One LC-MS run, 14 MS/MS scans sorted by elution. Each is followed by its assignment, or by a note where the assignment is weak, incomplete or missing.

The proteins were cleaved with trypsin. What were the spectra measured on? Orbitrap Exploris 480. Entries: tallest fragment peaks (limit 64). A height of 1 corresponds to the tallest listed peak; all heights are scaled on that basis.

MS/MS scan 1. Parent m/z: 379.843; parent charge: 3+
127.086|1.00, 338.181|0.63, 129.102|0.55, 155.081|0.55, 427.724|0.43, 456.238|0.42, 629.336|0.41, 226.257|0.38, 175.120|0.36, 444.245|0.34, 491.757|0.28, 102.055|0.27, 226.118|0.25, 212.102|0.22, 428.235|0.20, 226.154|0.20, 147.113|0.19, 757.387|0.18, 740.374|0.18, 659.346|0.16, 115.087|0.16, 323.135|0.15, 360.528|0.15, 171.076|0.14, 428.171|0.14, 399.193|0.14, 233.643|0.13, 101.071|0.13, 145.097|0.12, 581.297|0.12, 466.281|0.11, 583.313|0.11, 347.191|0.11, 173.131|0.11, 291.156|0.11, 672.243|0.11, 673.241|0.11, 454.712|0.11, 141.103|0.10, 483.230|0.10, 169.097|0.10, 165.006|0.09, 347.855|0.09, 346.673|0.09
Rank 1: QTE(-h2o)SEDKYR
Confidence in the match: 65%
Other contenders: QT(-h2o)ESEDKYR (20%)
Localization is not certain.
Annotated peaks (first sequence): a1+ (101.071), imm(E) (102.055), y1+ (175.120), b2-H2O+ (212.102), y3++ (233.643), y4++ (291.156), b3-H2O+ (323.135), y2+ (338.181), y5-H2O++ (346.673), y6++ (399.193), b4+ (428.171), y7++ (454.712), y3+ (466.281), y4+ (581.297), b6+ (672.243)

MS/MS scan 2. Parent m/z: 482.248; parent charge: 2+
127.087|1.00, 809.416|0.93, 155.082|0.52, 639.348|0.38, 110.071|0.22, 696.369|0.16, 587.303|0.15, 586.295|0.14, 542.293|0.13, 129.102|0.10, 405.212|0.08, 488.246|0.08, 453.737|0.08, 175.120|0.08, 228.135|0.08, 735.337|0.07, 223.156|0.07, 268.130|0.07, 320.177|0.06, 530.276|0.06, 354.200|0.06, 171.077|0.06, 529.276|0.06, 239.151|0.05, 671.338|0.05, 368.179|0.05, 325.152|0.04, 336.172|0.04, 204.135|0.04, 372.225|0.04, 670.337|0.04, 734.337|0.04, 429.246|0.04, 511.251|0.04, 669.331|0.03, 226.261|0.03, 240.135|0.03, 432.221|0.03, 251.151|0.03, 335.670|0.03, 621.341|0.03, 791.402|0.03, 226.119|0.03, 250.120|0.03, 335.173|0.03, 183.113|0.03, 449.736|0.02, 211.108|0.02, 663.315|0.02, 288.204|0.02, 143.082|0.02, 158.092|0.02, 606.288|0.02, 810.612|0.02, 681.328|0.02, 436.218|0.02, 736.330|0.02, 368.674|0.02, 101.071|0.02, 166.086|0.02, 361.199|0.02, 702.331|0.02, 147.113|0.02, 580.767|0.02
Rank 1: GPP(ox)GPP(ox)GAPGK
Confidence in the match: 75%
Annotated peaks: a2+ (127.087), y1-H2O+ (129.102), internal-P(ox)G-CO (143.082), y1+ (147.113), b2+ (155.082), internal-P(ox)G (171.077), internal-PP(ox)-CO (183.113), y2+ (204.135), internal-PP(ox) (211.108), internal-GAP (226.119), a3+ (240.135), b3-H2O+ (250.120), b3+ (268.130), y7++ (320.177), b4+ (325.152), y4+ (372.225), y9++ (405.212), y5+ (429.246), internal-PP(ox)GAP (436.218), y10++ (453.737), y6+ (542.293), y7+ (639.348), b8+ (663.315), y8+ (696.369), y9+ (809.416)

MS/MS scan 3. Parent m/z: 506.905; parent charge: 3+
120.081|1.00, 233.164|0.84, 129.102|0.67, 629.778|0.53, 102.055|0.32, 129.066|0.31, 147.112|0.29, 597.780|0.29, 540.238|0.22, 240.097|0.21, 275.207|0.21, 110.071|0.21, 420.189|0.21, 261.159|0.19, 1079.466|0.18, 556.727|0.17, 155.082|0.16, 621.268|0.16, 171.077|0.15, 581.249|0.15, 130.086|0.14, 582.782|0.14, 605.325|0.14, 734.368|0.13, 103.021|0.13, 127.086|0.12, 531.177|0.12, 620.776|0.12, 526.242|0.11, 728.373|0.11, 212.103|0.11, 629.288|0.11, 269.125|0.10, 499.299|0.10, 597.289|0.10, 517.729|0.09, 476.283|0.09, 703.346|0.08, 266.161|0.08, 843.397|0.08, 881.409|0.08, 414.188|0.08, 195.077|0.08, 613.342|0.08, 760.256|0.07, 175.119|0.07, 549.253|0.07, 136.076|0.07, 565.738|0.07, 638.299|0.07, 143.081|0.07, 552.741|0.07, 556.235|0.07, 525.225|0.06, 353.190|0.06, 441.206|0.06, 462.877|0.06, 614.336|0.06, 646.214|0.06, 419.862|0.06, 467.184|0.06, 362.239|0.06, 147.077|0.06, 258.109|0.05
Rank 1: IFPGNM(ox)DN(deam)NSHKK
Confidence in the match: 75%
Other contenders: IFPGNM(ox)DNN(deam)SHKK (20%)
Localization is not certain.
Annotated peaks (first sequence): imm(H) (110.071), imm(F) (120.081), internal-PG-CO (127.086), y1-H2O+ (129.102), y1-NH3+ (130.086), y1+ (147.112), internal-PG (155.082), a2+ (233.164), b2+ (261.159), internal-HK (266.161), internal-PGN (269.125), y2+ (275.207), internal-SHK (353.190), y11+++ (420.189), y4+ (499.299), y10-CH4SO++ (549.253), y9++ (552.741), y10++ (581.249), y11-CH4SO++ (597.780), y5+ (613.342), y11-H2O++ (620.776), y11-NH3++ (621.268), y11++ (629.778), internal-PGNM(ox)DN(deam) (646.214), y6+ (728.373), y7+ (843.397)

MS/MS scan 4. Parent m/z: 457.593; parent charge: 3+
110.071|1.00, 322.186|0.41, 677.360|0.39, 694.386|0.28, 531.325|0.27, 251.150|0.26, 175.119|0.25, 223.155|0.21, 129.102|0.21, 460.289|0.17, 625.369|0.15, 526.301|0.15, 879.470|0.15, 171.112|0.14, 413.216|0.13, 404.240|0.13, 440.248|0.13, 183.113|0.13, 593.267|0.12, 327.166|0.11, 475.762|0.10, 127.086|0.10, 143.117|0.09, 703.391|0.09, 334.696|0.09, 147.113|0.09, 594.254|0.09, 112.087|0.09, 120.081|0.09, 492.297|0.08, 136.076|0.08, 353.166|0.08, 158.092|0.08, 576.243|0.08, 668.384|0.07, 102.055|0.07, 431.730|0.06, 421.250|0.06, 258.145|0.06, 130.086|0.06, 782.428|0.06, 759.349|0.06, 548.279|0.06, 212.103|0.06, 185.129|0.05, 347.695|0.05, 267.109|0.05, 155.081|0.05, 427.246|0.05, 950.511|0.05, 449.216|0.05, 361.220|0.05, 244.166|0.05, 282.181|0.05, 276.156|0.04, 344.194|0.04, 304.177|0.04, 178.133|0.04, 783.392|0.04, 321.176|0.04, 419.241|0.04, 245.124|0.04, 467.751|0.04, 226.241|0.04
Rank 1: HLAVAPNHAVVSR
Confidence in the match: 99%
Annotated peaks: imm(H) (110.071), imm(R-NH3) (112.087), internal-AV-CO (143.117), y1-NH3+ (158.092), internal-AV (171.112), y1+ (175.119), internal-LA (185.129), internal-PN (212.103), a2+ (223.155), y2-NH3+ (245.124), b2+ (251.150), b3-H2O+ (304.177), b3+ (322.186), y6++ (334.696), y3-NH3+ (344.194), y3+ (361.220), b4+ (421.250), y8-NH3++ (431.730), y8++ (440.248), y4+ (460.289), y9++ (475.762), b5+ (492.297), y5+ (531.325), y6+ (668.384), b7+ (703.391), y7+ (782.428), y8+ (879.470), y9+ (950.511)

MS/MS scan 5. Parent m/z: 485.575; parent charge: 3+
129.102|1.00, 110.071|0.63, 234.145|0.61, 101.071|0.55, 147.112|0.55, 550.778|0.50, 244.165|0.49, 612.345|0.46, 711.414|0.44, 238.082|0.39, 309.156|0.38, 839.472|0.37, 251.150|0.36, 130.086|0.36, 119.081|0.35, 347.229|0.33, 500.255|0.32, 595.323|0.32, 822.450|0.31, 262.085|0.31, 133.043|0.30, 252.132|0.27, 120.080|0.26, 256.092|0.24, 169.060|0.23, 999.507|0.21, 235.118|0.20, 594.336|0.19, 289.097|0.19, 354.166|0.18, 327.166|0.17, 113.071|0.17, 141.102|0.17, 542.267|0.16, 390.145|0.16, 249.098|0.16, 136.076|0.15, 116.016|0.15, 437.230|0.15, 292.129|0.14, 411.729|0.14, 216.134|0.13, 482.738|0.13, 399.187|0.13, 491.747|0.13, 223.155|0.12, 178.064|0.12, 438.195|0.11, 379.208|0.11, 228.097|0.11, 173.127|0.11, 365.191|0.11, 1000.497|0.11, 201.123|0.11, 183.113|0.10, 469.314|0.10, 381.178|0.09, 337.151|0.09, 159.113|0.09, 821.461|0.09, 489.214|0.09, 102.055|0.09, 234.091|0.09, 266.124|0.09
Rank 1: GQ(-nh3)SVTC(cam)QVQHLSK
Confidence in the match: 70%
Annotated peaks: imm(Q) (101.071), imm(H) (110.071), y1-H2O+ (129.102), y1-NH3+ (130.086), imm(C(cam)) (133.043), y1+ (147.112), b2+ (169.060), internal-VT-CO (173.127), internal-VT-H2O (183.113), internal-VT (201.123), y2-H2O+ (216.134), internal-HL-CO (223.155), a3+ (228.097), internal-TC(cam)-CO (234.091), y2+ (234.145), b3-H2O+ (238.082), internal-HL (251.150), b3+ (256.092), internal-TC(cam) (262.085), internal-QH (266.124), internal-C(cam)Q (289.097), b4-H2O+ (337.151), y3+ (347.229), internal-VQH (365.191), internal-QHL (379.208), internal-TC(cam)Q (390.145), internal-Q(-nh3)SVT (399.187), y7-NH3++ (411.729), b5-H2O+ (438.195), internal-VTC(cam)Q (489.214), y8++ (500.255), y9-NH3++ (542.267), y9++ (550.778), y5-H2O+ (594.336), y5-NH3+ (595.323), y5+ (612.345), y6+ (711.414), y7-H2O+ (821.461), y7-NH3+ (822.450), y7+ (839.472), y8+ (999.507)

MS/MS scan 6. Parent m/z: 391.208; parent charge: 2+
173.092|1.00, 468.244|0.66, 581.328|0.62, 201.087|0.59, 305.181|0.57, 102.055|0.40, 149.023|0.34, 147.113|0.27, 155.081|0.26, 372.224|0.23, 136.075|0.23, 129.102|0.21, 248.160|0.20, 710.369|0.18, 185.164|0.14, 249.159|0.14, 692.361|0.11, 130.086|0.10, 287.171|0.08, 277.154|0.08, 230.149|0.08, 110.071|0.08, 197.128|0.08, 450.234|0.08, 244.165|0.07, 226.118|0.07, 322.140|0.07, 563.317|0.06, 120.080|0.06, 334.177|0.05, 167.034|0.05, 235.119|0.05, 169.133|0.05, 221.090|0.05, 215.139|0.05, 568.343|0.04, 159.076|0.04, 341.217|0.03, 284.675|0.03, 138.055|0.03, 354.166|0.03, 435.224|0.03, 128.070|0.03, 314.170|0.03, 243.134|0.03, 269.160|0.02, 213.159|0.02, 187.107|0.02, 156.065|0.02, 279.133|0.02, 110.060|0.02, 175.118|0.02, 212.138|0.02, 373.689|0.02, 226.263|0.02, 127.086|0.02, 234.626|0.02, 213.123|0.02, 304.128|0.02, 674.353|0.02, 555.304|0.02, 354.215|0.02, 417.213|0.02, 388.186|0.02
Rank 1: AEIYGTK
Confidence in the match: 99%
Annotated peaks: imm(E) (102.055), y1-H2O+ (129.102), y1-NH3+ (130.086), imm(Y) (136.075), y1+ (147.113), internal-GT (159.076), a2+ (173.092), b2+ (201.087), internal-EI-CO (215.139), internal-YG (221.090), y2-H2O+ (230.149), y4++ (234.626), internal-EI (243.134), y2+ (248.160), internal-IY-CO (249.159), internal-IY (277.154), y3-H2O+ (287.171), internal-YGT-H2O (304.128), y3+ (305.181), b3+ (314.170), internal-YGT (322.140), internal-IYG (334.177), internal-IYGT (435.224), y4-H2O+ (450.234), y4+ (468.244), y5-H2O+ (563.317), y5+ (581.328), y6-H2O+ (692.361), y6+ (710.369)

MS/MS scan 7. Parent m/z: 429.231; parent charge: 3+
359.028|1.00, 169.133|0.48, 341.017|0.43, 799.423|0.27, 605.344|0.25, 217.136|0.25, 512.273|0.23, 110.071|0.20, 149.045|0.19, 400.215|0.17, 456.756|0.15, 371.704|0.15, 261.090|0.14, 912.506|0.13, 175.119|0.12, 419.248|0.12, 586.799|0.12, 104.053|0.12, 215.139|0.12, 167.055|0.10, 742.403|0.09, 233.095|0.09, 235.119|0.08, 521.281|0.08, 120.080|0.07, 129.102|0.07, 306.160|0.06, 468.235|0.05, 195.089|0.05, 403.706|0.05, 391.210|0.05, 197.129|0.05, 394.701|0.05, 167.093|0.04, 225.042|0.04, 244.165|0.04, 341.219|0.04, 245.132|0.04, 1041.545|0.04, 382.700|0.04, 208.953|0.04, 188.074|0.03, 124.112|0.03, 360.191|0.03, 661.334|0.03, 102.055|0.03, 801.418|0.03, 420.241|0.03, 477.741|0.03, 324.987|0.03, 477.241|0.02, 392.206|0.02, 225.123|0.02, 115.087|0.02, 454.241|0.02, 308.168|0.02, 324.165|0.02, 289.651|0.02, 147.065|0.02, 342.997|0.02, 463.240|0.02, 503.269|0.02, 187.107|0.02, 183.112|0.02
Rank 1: LMELGHK(cm)IMR
Confidence in the match: 75%
Annotated peaks: imm(E) (102.055), imm(M) (104.053), imm(H) (110.071), internal-GH-CO (167.093), y1+ (175.119), internal-GH (195.089), a2+ (217.136), internal-ME-CO (233.095), b2+ (245.132), internal-ME (261.090), y2+ (306.160), internal-HK(cm) (324.165), y5++ (371.704), y6++ (400.215), y3+ (419.248), y7++ (456.756), y8-H2O++ (512.273), y8++ (521.281), y9++ (586.799), y4+ (605.344), y5+ (742.403), y6+ (799.423), y7+ (912.506), y8+ (1041.545)

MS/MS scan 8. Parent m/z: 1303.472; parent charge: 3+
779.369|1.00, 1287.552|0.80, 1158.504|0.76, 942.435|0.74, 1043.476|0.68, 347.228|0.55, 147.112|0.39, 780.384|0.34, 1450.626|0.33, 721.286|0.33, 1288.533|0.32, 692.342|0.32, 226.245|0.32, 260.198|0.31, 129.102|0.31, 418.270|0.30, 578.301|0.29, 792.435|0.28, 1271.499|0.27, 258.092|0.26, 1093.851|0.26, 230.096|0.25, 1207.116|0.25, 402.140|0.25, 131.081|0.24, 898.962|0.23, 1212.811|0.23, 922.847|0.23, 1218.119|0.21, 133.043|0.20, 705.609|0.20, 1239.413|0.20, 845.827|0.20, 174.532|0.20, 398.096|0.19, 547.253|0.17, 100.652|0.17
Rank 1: GT(ph)PC(cam)GSC(cam)PNHC(cam)DNGLC(cam)TNSC(cam)EYEDTYSNC(cam)ASLK
Confidence in the match: 30%
Other contenders: GTPC(cam)GSC(cam)PNHC(cam)DNGLC(cam)TNS(ph)C(cam)EYEDTYSNC(cam)ASLK (25%); GTPC(cam)GS(ph)C(cam)PNHC(cam)DNGLC(cam)TNSC(cam)EYEDTYSNC(cam)ASLK (25%); GTPC(cam)GSC(cam)PNHC(cam)DNGLC(cam)T(ph)NSC(cam)EYEDTYSNC(cam)ASLK (10%)
Localization is not certain.
Annotated peaks (first sequence): y1-H2O+ (129.102), imm(C(cam)) (133.043), y1+ (147.112), internal-PC(cam)-CO (230.096), internal-PC(cam) (258.092), y2+ (260.198), y3+ (347.228), y4+ (418.270), y5+ (578.301), y6+ (692.342), y7+ (779.369), y8+ (942.435), y9+ (1043.476), y10+ (1158.504), y11+ (1287.552), y12+ (1450.626)

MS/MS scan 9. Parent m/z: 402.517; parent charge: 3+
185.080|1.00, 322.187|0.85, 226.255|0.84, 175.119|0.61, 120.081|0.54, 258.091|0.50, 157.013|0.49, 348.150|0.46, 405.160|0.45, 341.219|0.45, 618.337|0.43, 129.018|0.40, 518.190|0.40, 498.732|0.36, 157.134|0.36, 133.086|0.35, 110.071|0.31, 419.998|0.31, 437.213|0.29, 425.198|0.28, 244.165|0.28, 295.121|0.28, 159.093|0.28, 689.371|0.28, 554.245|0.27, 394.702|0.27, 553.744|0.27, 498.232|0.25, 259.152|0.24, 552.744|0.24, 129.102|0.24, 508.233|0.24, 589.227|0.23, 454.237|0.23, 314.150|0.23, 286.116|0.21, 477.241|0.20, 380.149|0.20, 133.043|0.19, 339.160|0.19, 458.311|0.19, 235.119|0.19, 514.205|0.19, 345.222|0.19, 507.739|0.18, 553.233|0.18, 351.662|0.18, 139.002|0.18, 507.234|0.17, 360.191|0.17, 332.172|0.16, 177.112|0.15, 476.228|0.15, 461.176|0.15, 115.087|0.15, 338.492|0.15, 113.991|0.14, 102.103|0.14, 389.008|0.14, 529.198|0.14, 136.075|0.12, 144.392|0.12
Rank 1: VPC(cam)FLAGDFR plus an aluminium ion in place of three protons (+23.958 Da), site not determined
Confidence in the match: 90%
Annotated peaks: imm(F) (120.081), imm(C(cam)) (133.043), y1+ (175.119), y5-H2O++ (286.116), y5++ (295.121), y2+ (322.187), y6++ (351.662), internal-PC(cam)F (405.160), y7++ (425.198), y3+ (461.176), y4+ (518.190), y9++ (553.744), y9++ iso1 (554.245), y5+ (589.227)

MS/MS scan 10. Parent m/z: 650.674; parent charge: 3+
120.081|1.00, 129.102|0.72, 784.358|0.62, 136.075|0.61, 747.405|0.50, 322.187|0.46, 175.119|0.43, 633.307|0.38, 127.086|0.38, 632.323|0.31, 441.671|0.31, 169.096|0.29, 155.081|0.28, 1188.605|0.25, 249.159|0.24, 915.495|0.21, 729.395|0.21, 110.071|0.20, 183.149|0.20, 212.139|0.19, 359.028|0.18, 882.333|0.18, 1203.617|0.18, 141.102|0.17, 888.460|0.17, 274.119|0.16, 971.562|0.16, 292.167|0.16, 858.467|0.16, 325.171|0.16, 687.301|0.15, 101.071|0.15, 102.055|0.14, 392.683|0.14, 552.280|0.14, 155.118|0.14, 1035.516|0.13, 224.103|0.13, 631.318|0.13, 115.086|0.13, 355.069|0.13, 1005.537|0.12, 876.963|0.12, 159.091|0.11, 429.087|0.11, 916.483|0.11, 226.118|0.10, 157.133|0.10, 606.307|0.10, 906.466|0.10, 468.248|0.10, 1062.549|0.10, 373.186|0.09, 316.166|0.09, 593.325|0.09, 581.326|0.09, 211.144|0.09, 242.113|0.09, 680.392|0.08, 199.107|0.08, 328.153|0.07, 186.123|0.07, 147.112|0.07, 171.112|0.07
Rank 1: GPSTYKIPAFGS(-h2o)IPTEFR
Confidence in the match: 60%
Other contenders: GPSTYKIPAFGSIPT(-h2o)EFR (15%); GPSTYKIPAFGSIPTE(-h2o)FR (10%)
Localization is not certain.
Annotated peaks (first sequence): imm(E) (102.055), imm(F) (120.081), a2+ (127.086), imm(Y) (136.075), internal-PA-CO (141.102), b2+ (155.081), internal-PA (169.096), internal-PT-CO (171.112), y1+ (175.119), internal-IP-CO (183.149), internal-PT (199.107), internal-IP (211.144), b3-H2O+ (224.103), y3++ (226.118), b3+ (242.113), internal-FGS(-h2o) (274.119), internal-YK (292.167), y5-H2O++ (316.166), y2+ (322.187), y5++ (325.171), internal-PTE (328.153), internal-PAFG (373.186), y4+ (552.280), y5-H2O+ (631.318), b7-H2O+ (729.395), b7+ (747.405), y8+ (888.460), b9+ (915.495), y9+ (1035.516), b10+ (1062.549), b12+ (1188.605), y11+ (1203.617)

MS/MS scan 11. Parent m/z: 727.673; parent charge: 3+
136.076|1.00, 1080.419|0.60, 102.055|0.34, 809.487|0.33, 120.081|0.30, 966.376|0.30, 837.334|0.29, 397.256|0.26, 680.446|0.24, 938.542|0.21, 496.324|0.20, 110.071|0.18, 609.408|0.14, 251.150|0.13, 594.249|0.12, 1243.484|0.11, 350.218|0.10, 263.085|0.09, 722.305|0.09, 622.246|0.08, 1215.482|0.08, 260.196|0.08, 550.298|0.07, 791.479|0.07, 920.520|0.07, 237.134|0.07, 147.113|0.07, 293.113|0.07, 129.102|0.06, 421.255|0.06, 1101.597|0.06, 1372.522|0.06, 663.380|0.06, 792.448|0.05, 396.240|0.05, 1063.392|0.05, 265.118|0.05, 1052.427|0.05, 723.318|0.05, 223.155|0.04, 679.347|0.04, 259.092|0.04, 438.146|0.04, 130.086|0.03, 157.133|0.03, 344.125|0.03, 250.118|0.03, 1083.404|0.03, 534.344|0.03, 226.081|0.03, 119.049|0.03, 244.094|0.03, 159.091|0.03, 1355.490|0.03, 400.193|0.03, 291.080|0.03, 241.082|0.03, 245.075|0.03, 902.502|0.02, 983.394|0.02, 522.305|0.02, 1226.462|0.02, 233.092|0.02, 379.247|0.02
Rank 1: C(pyrocam)FFRQDENYEEAIVHLK
Confidence in the match: 75%
Annotated peaks: imm(E) (102.055), imm(H) (110.071), imm(F) (120.081), y1-H2O+ (129.102), y1-NH3+ (130.086), imm(Y) (136.076), y1+ (147.113), internal-HL-CO (223.155), internal-VH (237.134), internal-EE-H2O (241.082), internal-QD (244.094), internal-DE (245.075), internal-HL (251.150), internal-EE (259.092), y2+ (260.196), a2+ (263.085), internal-YE-CO (265.118), b2+ (291.080), internal-YE (293.113), internal-IVH (350.218), y3-H2O+ (379.247), y7-H2O++ (396.240), y3+ (397.256), internal-RQD (400.193), internal-AIVH (421.255), b3+ (438.146), y4+ (496.324), b4+ (594.249), y5+ (609.408), b9++ (622.246), y6+ (680.446), b5+ (722.305), y7-H2O+ (791.479), y7+ (809.487), b6+ (837.334), y8-H2O+ (920.520), b7+ (966.376), a8+ (1052.427), b8-NH3+ (1063.392), b8+ (1080.419), y9+ (1101.597), a9+ (1215.482), b9-NH3+ (1226.462), b9+ (1243.484), b10-NH3+ (1355.490), b10+ (1372.522)

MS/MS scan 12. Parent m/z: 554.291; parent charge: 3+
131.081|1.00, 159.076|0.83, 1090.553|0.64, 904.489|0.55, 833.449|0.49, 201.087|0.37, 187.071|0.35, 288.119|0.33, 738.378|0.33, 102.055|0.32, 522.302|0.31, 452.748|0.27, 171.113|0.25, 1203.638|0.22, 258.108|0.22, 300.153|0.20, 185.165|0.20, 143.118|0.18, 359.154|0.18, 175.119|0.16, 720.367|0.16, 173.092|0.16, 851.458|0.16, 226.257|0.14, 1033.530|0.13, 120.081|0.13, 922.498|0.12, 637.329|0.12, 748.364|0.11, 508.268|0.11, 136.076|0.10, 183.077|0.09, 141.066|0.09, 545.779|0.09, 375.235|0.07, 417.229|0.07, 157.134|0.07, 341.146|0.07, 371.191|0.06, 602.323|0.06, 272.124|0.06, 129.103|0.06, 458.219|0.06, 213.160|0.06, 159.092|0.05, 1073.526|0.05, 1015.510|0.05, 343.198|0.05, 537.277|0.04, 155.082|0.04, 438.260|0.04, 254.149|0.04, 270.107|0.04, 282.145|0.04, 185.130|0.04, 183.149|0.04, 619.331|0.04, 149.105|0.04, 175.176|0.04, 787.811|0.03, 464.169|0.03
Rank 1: unknown

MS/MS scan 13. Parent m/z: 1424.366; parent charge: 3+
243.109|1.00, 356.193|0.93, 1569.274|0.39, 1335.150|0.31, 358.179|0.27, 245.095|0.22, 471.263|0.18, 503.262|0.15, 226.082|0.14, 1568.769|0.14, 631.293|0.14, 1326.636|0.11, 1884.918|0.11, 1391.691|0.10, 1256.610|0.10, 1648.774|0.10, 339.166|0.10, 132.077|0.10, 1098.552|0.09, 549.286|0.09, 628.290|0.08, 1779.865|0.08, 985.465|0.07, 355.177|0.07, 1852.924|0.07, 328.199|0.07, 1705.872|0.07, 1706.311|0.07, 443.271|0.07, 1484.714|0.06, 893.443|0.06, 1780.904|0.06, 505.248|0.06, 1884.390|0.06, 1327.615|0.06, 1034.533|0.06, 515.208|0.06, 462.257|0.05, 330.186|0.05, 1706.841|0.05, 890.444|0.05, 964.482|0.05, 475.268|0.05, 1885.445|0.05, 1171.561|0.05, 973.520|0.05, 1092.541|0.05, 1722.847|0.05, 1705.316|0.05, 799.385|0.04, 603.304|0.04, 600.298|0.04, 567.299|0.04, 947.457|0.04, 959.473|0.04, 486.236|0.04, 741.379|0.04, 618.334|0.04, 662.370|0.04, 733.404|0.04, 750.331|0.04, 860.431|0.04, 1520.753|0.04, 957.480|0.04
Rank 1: NQLFPM(ox)IIC(cam)PAWIPELNAVEHGPEGISFGAAC(cam)ALSSVEK picked at isotope +2
Confidence in the match: 65%
Other contenders: NQLFP(ox)MIIC(cam)PAWIPELNAVEHGPEGISFGAAC(cam)ALSSVEK picked at isotope +2 (30%)
Localization is not certain.
Annotated peaks (first sequence): b2-NH3+ (226.082), b2+ (243.109), internal-PM(ox) (245.095), a3+ (328.199), b3-NH3+ (339.166), internal-PAW (355.177), b3+ (356.193), internal-PM(ox)I (358.179), y4+ (462.257), internal-PM(ox)II (471.263), a4+ (475.268), b4-NH3+ (486.236), b4+ (503.262), internal-LFPM(ox) (505.248), internal-C(cam)PAW (515.208), y5+ (549.286), internal-PM(ox)IIC(cam) (631.293), y6+ (662.370), y7+ (733.404), b7+ (860.431), y18++ (890.444), y8+ (893.443), y9-NH3+ (947.457), y9+ (964.482), b8+ (973.520), y11+ (1092.541), y13+ (1326.636), y26++ (1335.150), y27++ (1391.691), y28++ (1484.714), y30++ (1568.769), y30++ iso1 (1569.274), y31++ (1648.774), y32++ (1705.316), y17+ (1722.847), y18+ (1779.865)

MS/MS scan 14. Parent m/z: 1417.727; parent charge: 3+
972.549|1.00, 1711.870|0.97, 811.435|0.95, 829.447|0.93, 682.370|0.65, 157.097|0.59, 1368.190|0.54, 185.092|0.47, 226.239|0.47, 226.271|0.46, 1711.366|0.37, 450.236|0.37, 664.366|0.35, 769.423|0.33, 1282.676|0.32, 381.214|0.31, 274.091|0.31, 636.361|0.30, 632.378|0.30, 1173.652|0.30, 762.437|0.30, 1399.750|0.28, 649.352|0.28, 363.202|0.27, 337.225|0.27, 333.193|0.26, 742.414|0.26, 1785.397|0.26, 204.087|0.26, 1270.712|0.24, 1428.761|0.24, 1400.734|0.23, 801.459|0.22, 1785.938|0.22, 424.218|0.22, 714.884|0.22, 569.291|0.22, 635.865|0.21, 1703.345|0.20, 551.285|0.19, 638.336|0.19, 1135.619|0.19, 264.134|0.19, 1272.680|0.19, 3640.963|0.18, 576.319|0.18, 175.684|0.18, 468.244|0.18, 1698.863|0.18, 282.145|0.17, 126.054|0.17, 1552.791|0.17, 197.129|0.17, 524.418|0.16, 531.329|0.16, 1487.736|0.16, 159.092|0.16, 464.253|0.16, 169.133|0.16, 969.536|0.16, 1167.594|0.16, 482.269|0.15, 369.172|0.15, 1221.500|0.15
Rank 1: SPPSVTLFPPSTEELN(deam)GNKATLVC(cam)LISDFYPGSVTVVWK
Confidence in the match: 70%
Other contenders: SPPSVTLFPPSTEELNGN(deam)KATLVC(cam)LISDFYPGSVTVVWK (15%)
Annotated peaks (first sequence): a2+ (157.097), imm(W) (159.092), b2+ (185.092), b3-H2O+ (264.134), b3+ (282.145), y2+ (333.193), b4+ (369.172), internal-PPSV (381.214), b5-H2O+ (450.236), b5+ (468.244), y4+ (531.329), b6-H2O+ (551.285), b6+ (569.291), y5+ (632.378), b7-H2O+ (664.366), b7+ (682.370), y7-NH3+ (801.459), b8-H2O+ (811.435), b8+ (829.447), y9+ (972.549), y10+ (1135.619), y11+ (1282.676), y31-NH3++ (1703.345), y31++ (1711.870), y32++ (1785.397)